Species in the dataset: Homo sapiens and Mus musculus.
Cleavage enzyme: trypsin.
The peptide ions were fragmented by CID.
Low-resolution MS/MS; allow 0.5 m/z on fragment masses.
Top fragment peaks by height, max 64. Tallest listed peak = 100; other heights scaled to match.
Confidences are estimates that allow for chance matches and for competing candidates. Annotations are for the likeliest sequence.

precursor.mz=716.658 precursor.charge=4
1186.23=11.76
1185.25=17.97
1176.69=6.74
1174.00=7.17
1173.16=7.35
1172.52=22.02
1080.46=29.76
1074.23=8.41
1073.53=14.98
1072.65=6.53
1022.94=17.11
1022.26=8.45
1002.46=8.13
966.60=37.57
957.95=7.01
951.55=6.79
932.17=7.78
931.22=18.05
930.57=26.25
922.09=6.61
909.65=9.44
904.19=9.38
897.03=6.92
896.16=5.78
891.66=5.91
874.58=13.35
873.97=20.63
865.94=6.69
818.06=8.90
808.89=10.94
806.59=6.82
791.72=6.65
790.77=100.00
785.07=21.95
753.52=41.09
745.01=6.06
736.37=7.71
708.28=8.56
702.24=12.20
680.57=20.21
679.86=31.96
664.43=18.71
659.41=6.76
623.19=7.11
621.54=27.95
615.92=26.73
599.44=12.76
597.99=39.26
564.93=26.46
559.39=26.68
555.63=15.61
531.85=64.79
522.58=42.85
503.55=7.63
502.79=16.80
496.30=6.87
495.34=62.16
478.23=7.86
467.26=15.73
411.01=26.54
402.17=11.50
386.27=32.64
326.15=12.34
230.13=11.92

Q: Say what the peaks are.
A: 402.17 -> y3 +VQR, 659.41 -> y5 +QE, 1002.46 -> y8 +QNT, 1073.53 -> y9 +A, 1172.52 -> y10 +V, 753.52 -> y13++ +PHV, 873.97 -> y15++ +LQ, 930.57 -> y16++ +L, 1022.94 -> y18++ +IA, 1080.46 -> y19++ +D, 1185.25 -> y21++ +PL, 790.77 -> y21+++, 909.65 -> y22+++ +K[+229.1629], 495.34 -> b2 +HK[+229.1629], 411.01 -> b5++ +PLD, 559.39 -> b8++ +IAL, 615.92 -> b9++ +L, 679.86 -> b10++ +Q, 531.85 -> b12+++ +PH, 564.93 -> b13+++ +V, 896.16 -> b14++ +V, 597.99 -> b14+++, 621.54 -> b15+++ +A, 702.24 -> b17+++ +QN, 478.23 -> b2-NH3, 467.26 -> a2 or b6++, 502.79 -> b7++ or y13+++, 496.30 -> b2 isotope

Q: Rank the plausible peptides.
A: HK[+229.1629]PLDIALLQPHVVAQNTQEVQR
P(correct): 98%
Alternative assignments: n/a

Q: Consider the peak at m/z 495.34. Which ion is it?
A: The peak at m/z 495.34 comes from b2, that is, the first 2 residues (HK), charge 1+.

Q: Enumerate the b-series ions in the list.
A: b2, b5, b8, b9, b10, b12, b13, b14, b15 and b17.

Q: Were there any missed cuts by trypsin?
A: Missed cleavages: none.